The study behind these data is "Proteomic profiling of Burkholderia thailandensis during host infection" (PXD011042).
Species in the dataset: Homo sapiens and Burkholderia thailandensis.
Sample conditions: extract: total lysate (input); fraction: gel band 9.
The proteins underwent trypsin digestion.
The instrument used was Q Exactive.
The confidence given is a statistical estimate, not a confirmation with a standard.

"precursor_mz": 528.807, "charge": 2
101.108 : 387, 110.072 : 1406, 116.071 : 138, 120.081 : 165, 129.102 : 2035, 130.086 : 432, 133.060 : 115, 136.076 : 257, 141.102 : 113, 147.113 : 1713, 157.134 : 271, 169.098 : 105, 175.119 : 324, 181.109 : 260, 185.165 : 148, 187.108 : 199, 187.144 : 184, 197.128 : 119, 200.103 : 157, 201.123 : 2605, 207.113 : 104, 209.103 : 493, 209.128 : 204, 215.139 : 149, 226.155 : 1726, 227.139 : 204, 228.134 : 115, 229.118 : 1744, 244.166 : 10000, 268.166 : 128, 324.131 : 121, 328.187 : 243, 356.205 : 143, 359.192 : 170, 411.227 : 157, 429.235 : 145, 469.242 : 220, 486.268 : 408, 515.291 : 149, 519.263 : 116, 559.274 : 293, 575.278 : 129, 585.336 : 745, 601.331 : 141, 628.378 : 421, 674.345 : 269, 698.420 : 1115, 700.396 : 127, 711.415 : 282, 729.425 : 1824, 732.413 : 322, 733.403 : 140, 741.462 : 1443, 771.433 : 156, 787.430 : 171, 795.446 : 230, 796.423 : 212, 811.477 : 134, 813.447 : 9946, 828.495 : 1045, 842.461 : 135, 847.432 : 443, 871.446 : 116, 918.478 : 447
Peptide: DLVTLRDPK
Chance of being right: 99%
Elemental formula: C46H81N13O15
Monoisotopic mass: 1055.5975 Da
Backbone bonds with an ion: 7 of 8
From protein: L-ornithine 5-monooxygenase (pvdA, A0AAW9D659)
Residues: 65-73
Species: Burkholderia thailandensis
Residues the ladder does not order: D1-L2
Labelled peaks:
244.17  y2
813.45  b7
201.12  a2
129.10  y1-H2O
729.43  y6
229.12  b2
226.16  y2-H2O
147.11  y1
698.42  b6
828.50  y7
130.09  y1-NH3
628.38  y5
486.27  int TLRD
101.11  immonium K
711.42  y6-H2O
328.19  b3
796.42  b7-NH3
227.14  y2-NH3
187.14  int TL-CO
359.19  y3
411.23  b4-H2O
215.14  int TL
515.29  y4
429.24  b4
197.13  int TL-H2O